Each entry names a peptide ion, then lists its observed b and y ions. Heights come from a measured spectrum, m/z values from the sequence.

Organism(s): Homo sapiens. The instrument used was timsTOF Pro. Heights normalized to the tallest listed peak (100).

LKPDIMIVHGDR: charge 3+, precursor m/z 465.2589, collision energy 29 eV
347.1674 28 y3
470.7553 39 y8^2+
484.2263 55 y4
528.2687 33 y9^2+
576.7952 15 y10^2+
583.2947 100 y5
696.3787 35 y6
698.3906 19 b6
827.4193 70 y7
940.5033 19 y8
1055.5303 24 y9

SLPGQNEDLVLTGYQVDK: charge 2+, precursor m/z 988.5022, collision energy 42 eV
361.2082 100 y3
483.2562 75 b5
597.2991 5 b6
652.3301 29 y5
709.3516 49 y6
726.3417 46 b7
810.3992 56 y7
923.4833 29 y8
1022.5517 16 y9
1053.5211 63 b10
1135.6357 34 y10
1166.6052 42 b11
1250.6627 40 y11
1493.7482 22 y13

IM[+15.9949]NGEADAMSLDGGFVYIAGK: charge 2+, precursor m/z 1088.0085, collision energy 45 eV
275.1714 80 y3
432.1911 82 b4
551.3188 59 y5
561.2337 73 b5
632.2708 72 b6
650.3872 94 y6
747.2978 45 b7
797.4556 27 y7
818.3349 63 b8
911.4985 100 y9
949.3754 96 b9
1026.5255 54 y10
1036.4073 41 b10
1139.6095 100 y11
1226.6416 76 y12

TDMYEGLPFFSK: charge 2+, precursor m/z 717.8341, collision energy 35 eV
217.0819 12 b2
348.1224 87 b3
528.2817 49 y4
625.3344 63 y5
640.2283 62 b5
738.4185 77 y6
795.4399 71 y7
810.3339 72 b7
907.3866 79 b8
924.4825 100 y8
1087.5459 45 y9
1218.5863 38 y10

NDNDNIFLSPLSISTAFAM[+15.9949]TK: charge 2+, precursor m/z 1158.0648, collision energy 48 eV
395.1959 9 y3
459.1470 80 b4
466.2330 12 y4
573.1899 56 b5
613.3014 100 y5
684.3385 65 y6
686.2740 78 b6
872.4182 53 y8
946.4265 84 b8
1033.4585 63 b9
1072.5343 72 y10
1282.6711 82 y12
1330.6273 67 b12
1369.7031 85 y13
1482.7872 59 y14

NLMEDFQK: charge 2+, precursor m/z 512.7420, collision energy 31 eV
422.2398 45 y3
488.2173 100 b4
537.2667 68 y4
666.3093 45 y5
797.3498 73 y6
910.4339 8 y7

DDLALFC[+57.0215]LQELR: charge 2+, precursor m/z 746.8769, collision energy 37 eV
288.2030 57 y2
344.1452 100 b3
415.1823 57 b4
417.2456 61 y3
528.2664 70 b5
545.3042 74 y4
658.3882 56 y5
675.3348 26 b6
818.4189 78 y6
948.4495 28 b8
965.4873 80 y7
1078.5714 42 y8
1149.6085 36 y9

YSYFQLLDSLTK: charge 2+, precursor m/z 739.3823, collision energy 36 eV
251.1026 100 b2
414.1660 95 b3
448.2766 52 y4
563.3035 63 y5
676.3876 48 y6
689.2930 42 b5
789.4716 32 y7
917.5302 91 y8
1064.5986 73 y9
1117.5200 43 b9

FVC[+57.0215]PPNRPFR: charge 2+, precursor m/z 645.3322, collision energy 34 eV
407.1747 100 b3
419.2401 70 y3
689.3842 78 y5
883.4897 70 y7
1043.5204 88 y8
1115.5455 47 b9
1142.5887 84 y9

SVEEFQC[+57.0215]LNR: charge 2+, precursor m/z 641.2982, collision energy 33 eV
289.1619 69 y2
316.1503 80 b3
445.1929 46 b4
562.2766 47 y4
592.2613 86 b5
690.3351 46 y5
720.3199 69 b6
837.4036 43 y6
966.4462 24 y7
1095.4888 100 y8

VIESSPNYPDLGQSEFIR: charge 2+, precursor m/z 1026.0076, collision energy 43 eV
342.2024 53 b3
516.2664 100 b5
613.3192 38 b6
836.4261 19 y7
890.4254 80 b8
949.5101 65 y8
1161.5898 10 y10
1324.6532 41 y11

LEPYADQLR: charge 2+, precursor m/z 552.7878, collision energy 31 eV
416.2616 26 y3
531.2885 22 y4
602.3256 30 y5
765.3890 30 y6
862.4418 100 y7
991.4843 2 y8